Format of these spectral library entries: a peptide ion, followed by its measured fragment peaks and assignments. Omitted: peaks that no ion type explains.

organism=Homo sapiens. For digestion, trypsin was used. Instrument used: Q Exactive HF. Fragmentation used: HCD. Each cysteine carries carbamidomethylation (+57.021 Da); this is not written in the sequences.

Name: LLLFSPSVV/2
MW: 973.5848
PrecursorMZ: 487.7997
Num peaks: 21
120.081 9 imm F
199.181 70 a2
217.155 23 y2
227.176 100 b2
254.114 26 int SPS-H2O
266.150 22 int PSV-H2O
272.124 11 int SPS
284.161 15 int PSV
330.181 15 int LFS-H2O
340.260 38 b3
348.191 18 int LFS
371.194 6 int SPSV
374.245 9 int LLF
401.240 18 y4
419.193 3 int FSPS
461.275 14 int LLFS
546.365 9 a5
556.348 11 b5-H2O
574.358 15 b5
740.432 9 b7-H2O
758.446 5 b7
Conf.: probable